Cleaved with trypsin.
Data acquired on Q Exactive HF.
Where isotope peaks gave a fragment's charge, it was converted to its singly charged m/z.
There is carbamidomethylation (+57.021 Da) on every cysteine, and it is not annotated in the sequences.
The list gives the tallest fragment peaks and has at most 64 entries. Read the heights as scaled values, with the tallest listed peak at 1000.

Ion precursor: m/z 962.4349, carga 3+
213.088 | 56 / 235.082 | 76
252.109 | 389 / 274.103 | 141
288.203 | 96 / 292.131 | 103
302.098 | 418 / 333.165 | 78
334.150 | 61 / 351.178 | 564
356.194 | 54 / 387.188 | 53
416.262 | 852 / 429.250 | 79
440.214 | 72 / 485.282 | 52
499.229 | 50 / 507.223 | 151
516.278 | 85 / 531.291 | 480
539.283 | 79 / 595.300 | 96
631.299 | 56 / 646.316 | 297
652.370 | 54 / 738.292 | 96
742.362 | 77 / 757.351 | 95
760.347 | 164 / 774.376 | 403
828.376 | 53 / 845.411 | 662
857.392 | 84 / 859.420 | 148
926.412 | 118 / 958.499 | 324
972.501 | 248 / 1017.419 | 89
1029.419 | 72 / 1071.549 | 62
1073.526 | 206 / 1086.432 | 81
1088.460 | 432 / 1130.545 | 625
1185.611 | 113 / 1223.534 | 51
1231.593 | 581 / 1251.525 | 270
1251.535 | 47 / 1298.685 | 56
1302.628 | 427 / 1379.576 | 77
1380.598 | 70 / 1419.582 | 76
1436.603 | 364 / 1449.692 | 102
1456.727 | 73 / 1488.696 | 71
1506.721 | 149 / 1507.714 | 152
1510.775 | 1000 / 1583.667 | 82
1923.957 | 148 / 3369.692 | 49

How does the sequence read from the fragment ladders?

The 3+ precursor ion, m/z 962.4349, has neutral mass 2884.283 Da.

y ions: C-terminus first, starting mass water plus a proton (19.018):
y2 288.203: +269.185 = a gap (could be L/I + R, in either order)
y? 416.262: +128.059 = a gap (could be Q, or A + G, in either order)
y? 531.291: +115.029 = perhaps D
y? 646.316: +115.025 = D
y? 774.376: +128.060 = Q
y? 845.411: +71.035 = A
y? 958.499: +113.088 = L/I
y? 1073.526: +115.027 = D
y? 1130.545: +57.019 = G
y? 1231.593: +101.048 = T
y? 1302.628: +71.035 = A
y? 1449.692: +147.064 = F
y? 1506.721: +57.029 = G
Mass difference, last y ion to MH+: 1378.57 = a gap, left open

Starting from a proton (1.007), the b series reads from the N-terminus:
b2 252.109: +251.102 = a gap (could be H + N, in either order)
b3 351.178: +99.069 = V
b5 595.300: +244.122 = a gap (could be F + P, or L/I + M, in either order)
b6 742.362: +147.062 = F
b7 857.392: +115.030 = D
b8 1017.419: +160.027 = C(+57.02)
b9 1088.460: +71.041 = A
b10 1251.525: +163.065 = Y
b11 1379.576: +128.051 = Q
b12 1436.603: +57.027 = G
b13 1583.667: +147.064 = F

These singly charged ions give only part of the sequence: [251.102 Da]V[244.122 Da]FDCAYQGFATGDLAQD[115.029 Da][128.059 Da][269.185 Da]. Leu and Ile weigh the same, so both are written L.

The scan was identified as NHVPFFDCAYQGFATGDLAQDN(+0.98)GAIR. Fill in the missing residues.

Gap 251.102 -> NH (251.102)
Gap 244.122 -> PF (244.121)
Gap 115.029 -> N(+0.98) (115.027)
Gap 128.059 -> GA (128.059)
Gap 269.185 -> IR (269.185)
The peptide's calculated mass is 2884.287 Da.

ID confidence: 0.99
Explained peaks: 416.262 = y4, 845.411 = y8, 1130.545 = y11, 1231.593 = y12, 351.178 = b3, 531.291 = y5, 1088.460 = b9, 1302.628 = y13, 774.376 = y7, 252.109 = b2, 1436.603 = b12, 958.499 = y9, 646.316 = y6, 1251.525 = b10, 1073.526 = y10, 1507.714 = y15 iso1, 507.223 = internal PFFD, 1506.721 = y15, 274.103 = internal TGD, 292.131 = internal YQ, 1449.692 = y14, 738.292 = internal PFFDCA, 288.203 = y2, 595.300 = b5, 757.351 = y7-NH3, 1017.419 = b8, 857.392 = b7, 1583.667 = b13, 333.165 = b3-H2O, 742.362 = b6, 1379.576 = b11, 235.082 = b2-NH3, 1419.582 = b12-NH3, 1488.696 = y15-H2O, 334.150 = b3-NH3, 828.376 = y8-NH3, 387.188 = internal TGDL, 1223.534 = a10